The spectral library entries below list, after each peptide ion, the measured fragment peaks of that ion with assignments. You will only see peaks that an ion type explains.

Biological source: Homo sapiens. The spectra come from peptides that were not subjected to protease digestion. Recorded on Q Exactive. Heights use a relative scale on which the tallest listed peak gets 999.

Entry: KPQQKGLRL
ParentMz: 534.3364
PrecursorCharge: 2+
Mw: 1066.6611
masses: [226.155, 336.203, 413.251, 458.308, 586.404, 714.462, 825.489, 842.520, 922.548, 939.572, 1067.665]
heights: [18, 15, 15, 17, 22, 64, 13, 81, 23, 393, 999]
annotation: ["b2", "b3-H2O", "y7-NH3(2+)", "y4", "y5", "y6", "y7-NH3", "y7", "y8-NH3", "y8", "precursor"]
Probability correct: 0.99

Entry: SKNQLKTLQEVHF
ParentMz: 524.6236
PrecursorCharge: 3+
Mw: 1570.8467
masses: [120.077, 166.085, 198.123, 216.134, 303.144, 330.174, 356.194, 402.211, 531.252, 554.290, 571.318, 585.825, 642.288, 659.311, 699.410, 772.398, 873.439, 1001.528, 1114.620, 1225.659, 1269.696, 1338.700, 1356.727, 1571.851]
heights: [168, 143, 72, 242, 555, 71, 154, 142, 86, 75, 136, 97, 178, 221, 175, 254, 326, 328, 70, 223, 109, 169, 999, 774]
annotation: ["imm. F", "y1", "b2-H2O", "b2", "y2", "b3", "internal NQL", "y3", "y4", "b5-NH3", "b5", "b10(2+)", "y5-NH3", "y5", "b6", "y6", "y7", "y8", "y9", "y10-NH3", "b11", "y11-H2O", "y11", "precursor"]
Probability correct: 0.99

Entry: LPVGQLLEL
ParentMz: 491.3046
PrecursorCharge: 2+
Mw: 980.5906
masses: [132.102, 183.149, 211.145, 243.135, 254.150, 299.171, 310.212, 355.233, 367.234, 382.209, 412.255, 467.297, 478.268, 495.291, 580.383, 591.351, 608.377, 693.468, 704.441, 721.467, 822.512, 850.505]
heights: [441, 65, 71, 638, 44, 115, 49, 39, 53, 250, 133, 112, 112, 687, 358, 159, 999, 153, 63, 136, 46, 120]
annotation: ["y1", "a2", "b2", "y2-H2O", "internal PVG", "internal GQL", "b3", "internal QLL", "b4", "internal PVGQ", "internal GQLL", "a5", "b5-NH3", "b5", "a6", "b6-NH3", "b6", "a7", "b7-NH3", "b7", "a8", "b8"]
Probability correct: 0.99